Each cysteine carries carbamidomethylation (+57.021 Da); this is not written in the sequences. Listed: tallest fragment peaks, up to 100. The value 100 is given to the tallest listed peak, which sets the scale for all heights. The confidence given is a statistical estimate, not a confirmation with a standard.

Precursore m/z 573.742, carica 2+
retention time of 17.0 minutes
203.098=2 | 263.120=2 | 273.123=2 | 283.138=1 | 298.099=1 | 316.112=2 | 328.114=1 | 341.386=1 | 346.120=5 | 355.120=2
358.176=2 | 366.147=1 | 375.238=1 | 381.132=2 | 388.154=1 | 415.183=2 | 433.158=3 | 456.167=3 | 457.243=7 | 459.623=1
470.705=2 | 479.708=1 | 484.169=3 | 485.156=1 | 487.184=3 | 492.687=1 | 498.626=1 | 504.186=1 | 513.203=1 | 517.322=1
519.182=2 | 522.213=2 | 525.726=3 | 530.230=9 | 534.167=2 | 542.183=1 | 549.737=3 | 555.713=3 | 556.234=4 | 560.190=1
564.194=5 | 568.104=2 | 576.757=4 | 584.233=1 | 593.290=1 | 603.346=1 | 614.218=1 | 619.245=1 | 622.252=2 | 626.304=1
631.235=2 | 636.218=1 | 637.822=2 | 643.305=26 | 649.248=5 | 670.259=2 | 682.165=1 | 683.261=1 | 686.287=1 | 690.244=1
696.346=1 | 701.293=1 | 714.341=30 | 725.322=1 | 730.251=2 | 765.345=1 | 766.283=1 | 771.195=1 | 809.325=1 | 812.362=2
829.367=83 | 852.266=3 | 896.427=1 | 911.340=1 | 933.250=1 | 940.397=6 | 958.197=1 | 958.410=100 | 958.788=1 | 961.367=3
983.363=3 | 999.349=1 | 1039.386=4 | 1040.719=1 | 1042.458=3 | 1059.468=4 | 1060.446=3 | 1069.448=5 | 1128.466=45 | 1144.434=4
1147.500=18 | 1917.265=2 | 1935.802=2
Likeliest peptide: STEDAADFYK, confident
Modified residues: none; Elemental formula: C50H71N11O20; Matched intensity: 58%; Bond coverage: 6 of 9; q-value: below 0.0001; From protein: Uncharacterized protein (PDIGIT_LOCUS855, A0A9W4U459); Protein positions: 139-148; Measured neutral mass: 1145.469 Da; Order taken from the database: A6-D7, F8-K10
Annotated peaks: 298.099: int EDA-H2O; 316.112: int EDA; 328.114: int TED-H2O; 346.120: int TED; 415.183: y7++; 433.158: b4; 457.243: y3; 470.705: y8-H2O++; 479.708: y8++; 504.186: b5; 530.230: y9++; 643.305: y5; 690.244: b7; 714.341: y6; 829.367: y7; 940.397: y8-H2O; 958.410: y8; 1059.468: y9

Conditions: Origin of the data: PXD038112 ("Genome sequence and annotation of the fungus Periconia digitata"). The sample is from Periconia digitata. The peptides come from proteins digested with trypsin. Instrument = timsTOF Pro.